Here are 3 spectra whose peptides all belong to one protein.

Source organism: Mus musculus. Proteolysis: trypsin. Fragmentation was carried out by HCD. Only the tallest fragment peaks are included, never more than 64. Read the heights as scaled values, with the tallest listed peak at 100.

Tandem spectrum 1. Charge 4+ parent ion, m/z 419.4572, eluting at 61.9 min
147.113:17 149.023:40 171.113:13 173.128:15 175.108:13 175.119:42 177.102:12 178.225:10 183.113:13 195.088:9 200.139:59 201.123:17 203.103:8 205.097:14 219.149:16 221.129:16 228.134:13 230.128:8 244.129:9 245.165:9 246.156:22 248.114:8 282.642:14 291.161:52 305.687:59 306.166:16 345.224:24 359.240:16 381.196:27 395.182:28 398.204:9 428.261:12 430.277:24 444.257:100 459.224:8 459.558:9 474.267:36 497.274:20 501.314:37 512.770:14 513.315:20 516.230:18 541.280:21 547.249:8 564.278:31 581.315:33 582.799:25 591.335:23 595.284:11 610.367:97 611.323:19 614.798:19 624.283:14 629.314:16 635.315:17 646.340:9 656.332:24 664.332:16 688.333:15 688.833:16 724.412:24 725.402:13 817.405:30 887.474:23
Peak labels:
a2: 171.113
y1: 175.119
y2: 246.156
y5 2+: 306.166
y3: 345.224
y11 3+: 459.224
y11 3+ M+1: 459.558
y4: 474.267
y8 2+: 512.770
y9 2+: 541.280
y10-CH4SO 2+: 582.799
y5: 611.323
y10 2+: 614.798
y11-CH4SO 2+: 656.332
y11 2+: 688.333
y11 2+ M+1: 688.833
y6: 724.412
y7: 887.474
Candidate sequences: {"PTTFM(ox)GHYLHEVAR": 0.99}

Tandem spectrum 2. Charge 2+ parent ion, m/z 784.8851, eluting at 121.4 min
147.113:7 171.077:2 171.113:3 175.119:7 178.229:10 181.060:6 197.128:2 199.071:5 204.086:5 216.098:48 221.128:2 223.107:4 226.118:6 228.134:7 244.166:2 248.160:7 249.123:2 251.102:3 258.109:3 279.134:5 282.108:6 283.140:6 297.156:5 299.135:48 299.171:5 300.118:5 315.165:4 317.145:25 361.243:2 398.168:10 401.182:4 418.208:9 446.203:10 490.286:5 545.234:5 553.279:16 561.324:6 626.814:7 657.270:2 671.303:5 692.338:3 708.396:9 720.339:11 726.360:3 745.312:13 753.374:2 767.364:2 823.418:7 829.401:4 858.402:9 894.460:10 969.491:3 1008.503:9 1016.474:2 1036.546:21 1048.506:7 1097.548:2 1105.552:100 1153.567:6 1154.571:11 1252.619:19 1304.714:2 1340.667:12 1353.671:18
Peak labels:
y1: 147.113
b2-NH3: 199.071
b2: 216.098
int(TF-CO): 221.128
y2: 248.160
int(TF): 249.123
int(PNA): 283.140
b3-H2O: 299.135
b3-NH3: 300.118
b3: 317.145
y3: 361.243
int(PNAD): 398.168
b4-H2O: 446.203
y4: 490.286
int(PNADF): 545.234
y10 2+: 553.279
y5: 561.324
y11 2+: 626.814
y6: 708.396
y7: 823.418
y8: 894.460
y9: 1008.503
y10: 1105.552
y11: 1252.619
y12: 1353.671
Candidate sequences: {"SQTFPNADFAEITK": 0.99}

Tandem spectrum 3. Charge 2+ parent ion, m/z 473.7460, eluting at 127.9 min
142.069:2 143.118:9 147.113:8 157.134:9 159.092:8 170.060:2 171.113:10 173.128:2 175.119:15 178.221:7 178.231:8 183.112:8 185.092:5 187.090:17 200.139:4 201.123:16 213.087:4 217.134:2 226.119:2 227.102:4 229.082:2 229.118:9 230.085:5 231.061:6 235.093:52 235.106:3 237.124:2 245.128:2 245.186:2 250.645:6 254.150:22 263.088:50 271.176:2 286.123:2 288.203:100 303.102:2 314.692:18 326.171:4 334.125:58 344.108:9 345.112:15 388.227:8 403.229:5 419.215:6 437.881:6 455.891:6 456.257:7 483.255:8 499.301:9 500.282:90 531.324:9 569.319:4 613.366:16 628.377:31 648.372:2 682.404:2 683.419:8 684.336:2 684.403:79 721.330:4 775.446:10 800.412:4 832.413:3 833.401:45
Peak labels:
y1: 175.119
int(PN(deam)-CO): 185.092
int(N(deam)L-CO): 201.123
int(PN(deam)): 213.087
int(N(deam)L): 229.118
a2: 235.093
y4 2+: 250.645
b2: 263.088
y2-NH3: 271.176
y2: 288.203
int(IPN(deam)): 326.171
b3: 334.125
y3: 403.229
y4-NH3: 483.255
y4: 500.282
y5: 613.366
y6: 684.403
y7: 833.401
Candidate sequences: {"LC(mmts)AIPN(deam)LR": 0.99}

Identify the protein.
Albumin (Alb, P07724).

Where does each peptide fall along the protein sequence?
LCAIPNLR (98-105), PTTFMGHYLHEVAR (155-168), SQTFPNADFAEITK (244-257).

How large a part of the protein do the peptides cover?
The peptides cover 36 of the 608 residues, i.e. 6%.